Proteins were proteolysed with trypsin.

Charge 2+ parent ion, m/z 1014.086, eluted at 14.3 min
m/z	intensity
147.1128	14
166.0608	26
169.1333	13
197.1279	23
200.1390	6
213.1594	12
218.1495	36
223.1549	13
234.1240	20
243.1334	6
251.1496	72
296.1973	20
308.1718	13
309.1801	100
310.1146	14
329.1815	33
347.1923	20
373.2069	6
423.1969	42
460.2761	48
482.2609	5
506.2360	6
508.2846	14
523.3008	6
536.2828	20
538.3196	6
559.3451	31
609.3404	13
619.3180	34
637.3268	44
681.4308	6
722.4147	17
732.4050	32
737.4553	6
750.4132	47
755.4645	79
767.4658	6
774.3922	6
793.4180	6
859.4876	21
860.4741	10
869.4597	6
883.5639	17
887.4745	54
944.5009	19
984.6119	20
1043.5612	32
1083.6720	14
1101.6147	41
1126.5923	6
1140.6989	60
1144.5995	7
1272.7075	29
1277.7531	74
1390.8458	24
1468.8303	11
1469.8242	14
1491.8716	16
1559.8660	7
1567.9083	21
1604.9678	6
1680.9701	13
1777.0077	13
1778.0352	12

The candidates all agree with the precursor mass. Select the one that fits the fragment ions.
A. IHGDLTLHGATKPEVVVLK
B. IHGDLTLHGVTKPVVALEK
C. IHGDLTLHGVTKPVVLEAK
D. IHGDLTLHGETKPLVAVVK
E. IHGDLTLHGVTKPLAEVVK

Answer: C
Compare the matched b and y ions: 16 for A, 26 for B, 29 for C, 16 for D and 22 for E.

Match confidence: firm, 99%
Fragment assignments: 147.1128: y1, 169.1333: PV-CO internal, 197.1279: PV internal, 200.1390: y2-H2O, 213.1594: VL internal, 218.1495: y2, 223.1549: a2, 243.1334: LE internal, 251.1496: b2, 296.1973: PVV internal, 308.1718: b3, 310.1146: HGD internal, 329.1815: y3-H2O, 347.1923: y3, 423.1969: b4, 460.2761: y4, 508.2846: a5, 536.2828: b5, 538.3196: PVVLE internal, 559.3451: y5, 619.3180: b6-H2O, 637.3268: b6, 722.4147: a7, 732.4050: b7-H2O, 737.4553: y7-H2O, 750.4132: b7, 755.4645: y7, 869.4597: b8-H2O, 883.5639: y8, 887.4745: b8, 944.5009: b9, 984.6119: y9, 1043.5612: b10, 1083.6720: y10, 1126.5923: b11-H2O, 1140.6989: y11, 1144.5995: b11, 1272.7075: b12, 1277.7531: y12, 1390.8458: y13, 1468.8303: b14, 1469.8242: b14 isotope, 1491.8716: y14, 1567.9083: b15, 1604.9678: y15, 1680.9701: b16, 1777.0077: y17